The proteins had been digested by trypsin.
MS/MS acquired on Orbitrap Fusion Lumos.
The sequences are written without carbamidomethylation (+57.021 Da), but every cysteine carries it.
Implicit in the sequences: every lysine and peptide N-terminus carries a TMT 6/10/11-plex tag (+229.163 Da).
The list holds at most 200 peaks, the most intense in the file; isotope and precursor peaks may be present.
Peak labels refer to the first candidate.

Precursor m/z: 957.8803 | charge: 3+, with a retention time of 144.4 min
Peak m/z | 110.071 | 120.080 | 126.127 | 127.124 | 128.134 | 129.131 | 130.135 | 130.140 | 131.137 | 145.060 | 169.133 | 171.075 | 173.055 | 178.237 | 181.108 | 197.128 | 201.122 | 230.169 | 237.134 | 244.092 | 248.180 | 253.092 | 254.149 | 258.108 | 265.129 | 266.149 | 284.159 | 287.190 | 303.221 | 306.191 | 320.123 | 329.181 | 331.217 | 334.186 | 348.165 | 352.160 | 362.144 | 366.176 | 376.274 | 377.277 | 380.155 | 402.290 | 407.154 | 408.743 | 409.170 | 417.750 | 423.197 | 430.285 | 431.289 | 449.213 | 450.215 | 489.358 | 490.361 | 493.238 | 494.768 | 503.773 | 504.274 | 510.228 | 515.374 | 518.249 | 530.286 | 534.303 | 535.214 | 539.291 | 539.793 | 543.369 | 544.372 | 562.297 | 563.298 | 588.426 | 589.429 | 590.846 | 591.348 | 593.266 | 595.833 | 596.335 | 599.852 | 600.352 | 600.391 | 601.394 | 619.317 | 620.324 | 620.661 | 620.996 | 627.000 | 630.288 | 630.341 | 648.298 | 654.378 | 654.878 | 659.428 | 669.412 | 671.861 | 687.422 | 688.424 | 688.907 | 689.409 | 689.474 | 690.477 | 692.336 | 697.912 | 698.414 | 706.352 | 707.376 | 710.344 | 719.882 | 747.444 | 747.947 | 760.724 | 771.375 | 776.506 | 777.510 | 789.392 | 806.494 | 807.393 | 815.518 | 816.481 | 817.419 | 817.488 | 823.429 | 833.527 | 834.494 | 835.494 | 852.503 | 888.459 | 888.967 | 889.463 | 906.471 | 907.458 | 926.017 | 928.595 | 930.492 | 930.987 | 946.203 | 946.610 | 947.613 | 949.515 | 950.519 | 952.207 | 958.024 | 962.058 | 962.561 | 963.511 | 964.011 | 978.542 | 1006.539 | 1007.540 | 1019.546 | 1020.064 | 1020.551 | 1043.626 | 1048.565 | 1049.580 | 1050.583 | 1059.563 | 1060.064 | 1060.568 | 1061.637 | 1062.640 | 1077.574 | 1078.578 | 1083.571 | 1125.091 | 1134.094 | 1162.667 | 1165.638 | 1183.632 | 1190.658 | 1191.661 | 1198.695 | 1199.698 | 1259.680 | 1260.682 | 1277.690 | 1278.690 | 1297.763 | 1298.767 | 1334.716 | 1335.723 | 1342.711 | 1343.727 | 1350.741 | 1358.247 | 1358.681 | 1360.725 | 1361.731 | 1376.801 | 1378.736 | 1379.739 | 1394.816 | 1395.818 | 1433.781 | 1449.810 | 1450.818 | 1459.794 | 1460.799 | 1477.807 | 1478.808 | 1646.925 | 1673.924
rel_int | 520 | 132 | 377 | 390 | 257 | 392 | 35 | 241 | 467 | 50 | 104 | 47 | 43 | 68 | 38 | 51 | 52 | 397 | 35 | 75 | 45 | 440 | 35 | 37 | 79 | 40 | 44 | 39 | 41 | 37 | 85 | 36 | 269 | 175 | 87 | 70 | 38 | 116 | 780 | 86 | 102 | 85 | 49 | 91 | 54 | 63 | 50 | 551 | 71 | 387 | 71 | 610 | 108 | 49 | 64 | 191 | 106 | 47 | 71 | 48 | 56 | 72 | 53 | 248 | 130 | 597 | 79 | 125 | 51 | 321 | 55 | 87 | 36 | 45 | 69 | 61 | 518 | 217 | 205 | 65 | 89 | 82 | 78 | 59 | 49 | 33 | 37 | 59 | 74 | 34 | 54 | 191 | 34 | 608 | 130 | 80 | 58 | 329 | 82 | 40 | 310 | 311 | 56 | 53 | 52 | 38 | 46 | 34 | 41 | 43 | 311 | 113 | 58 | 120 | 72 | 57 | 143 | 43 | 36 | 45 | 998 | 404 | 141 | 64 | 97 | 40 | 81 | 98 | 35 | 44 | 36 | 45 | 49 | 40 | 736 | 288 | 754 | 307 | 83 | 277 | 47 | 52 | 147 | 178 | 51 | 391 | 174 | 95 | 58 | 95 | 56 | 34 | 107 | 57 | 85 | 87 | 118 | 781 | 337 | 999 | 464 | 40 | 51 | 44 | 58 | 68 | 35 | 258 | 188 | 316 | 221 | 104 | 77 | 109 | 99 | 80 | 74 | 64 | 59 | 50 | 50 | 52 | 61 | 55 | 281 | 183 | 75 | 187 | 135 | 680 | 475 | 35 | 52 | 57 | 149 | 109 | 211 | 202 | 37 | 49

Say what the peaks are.
110.071 is Imm-H; 120.080 is Imm-F; 126.127 is reporter; 127.124 is reporter; 128.134 is reporter; 129.131 is reporter; 130.135 is reporter; 130.140 is reporter; 131.137 is reporter; 145.060 is internal GS; 169.133 is internal VP-CO; 173.055 is internal N[+0.9840]G; 197.128 is internal VP; 201.122 is internal LS; 230.169 is whole tag; 237.134 is internal VH; 244.092 is internal N[+0.9840]GA; 253.092 is internal HD; 303.221 is a1; 320.123 is internal FN[+0.9840]G; 329.181 is internal GALS; 331.217 is b1; 334.186 is internal PVH; 352.160 is internal VHD; 366.176 is internal HDL; 376.274 is y1; 377.277 is y1 13C; 402.290 is a2; 407.154 is internal GSFN[+0.9840]; 423.197 is internal HDLG; 430.285 is b2; 431.289 is b2 13C; 449.213 is internal PVHD; 450.215 is internal PVHD 13C; 489.358 is y2; 490.361 is y2 13C; 515.374 is a3; 543.369 is b3; 544.372 is b3 13C; 562.297 is internal PVHDL; 563.298 is internal PVHDL 13C; 588.426 is y3; 589.429 is y3 13C; 590.846 is y9-H2O++; 591.348 is y9-H2O++ 13C; 599.852 is y9++; 600.352 is y9++ 13C; 600.391 is b4; 601.394 is b4 13C; 619.317 is internal PVHDLG; 659.428 is a5; 669.412 is b5-H2O; 687.422 is b5; 688.424 is b5 13C; 688.907 is y11-H2O++; 689.409 is y11-H2O++ 13C; 689.474 is y4; 690.477 is y4 13C; 697.912 is y11++; 698.414 is y11++ 13C; 747.444 is y12++; 747.947 is y12++ 13C; 776.506 is y5; 777.510 is y5 13C; 806.494 is a6; 815.518 is y6-H2O; 816.481 is b6-H2O; 817.488 is b6-H2O 13C; 833.527 is y6; 834.494 is b6; 835.494 is b6 13C; 928.595 is y7-H2O; 946.610 is y7; 947.613 is y7 13C; 949.515 is b7; 950.519 is b7 13C; 952.207 is p-NH3+++; 962.058 is y17++; 962.561 is y17++ 13C; 963.511 is b17++; 964.011 is b17++ 13C; 978.542 is a8; 1006.539 is b8; 1007.540 is b8 13C; 1043.626 is y8-H2O; 1048.565 is b19++; 1049.580 is a9; 1050.583 is a9 13C; 1059.563 is b9-H2O; 1061.637 is y8; 1062.640 is y8 13C; 1077.574 is b9; 1078.578 is b9 13C; 1083.571 is b20-NH3++; 1134.094 is b21-NH3++; 1162.667 is a10; 1183.632 is b22-NH3++; 1190.658 is b10; 1191.661 is b10 13C; 1198.695 is y9; 1199.698 is y9 13C; 1259.680 is b11-H2O; 1260.682 is b11-H2O 13C; 1277.690 is b11; 1278.690 is b11 13C; 1297.763 is y10; 1298.767 is y10 13C; 1350.741 is a12; 1360.725 is b12-H2O; 1361.731 is b12-H2O 13C; 1376.801 is y11-H2O; 1378.736 is b12; 1379.739 is b12 13C; 1394.816 is y11; 1395.818 is y11 13C; 1449.810 is a13; 1450.818 is a13 13C; 1459.794 is b13-H2O; 1460.799 is b13-H2O 13C; 1477.807 is b13; 1478.808 is b13 13C; 1673.924 is b15

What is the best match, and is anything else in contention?
TVIGSFN[+0.9840]GALSTVPVHDLGSTVIK (prob. 0.99)

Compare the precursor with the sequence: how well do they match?
A theoretical m/z of 957.8792 puts the error at +1.1 ppm.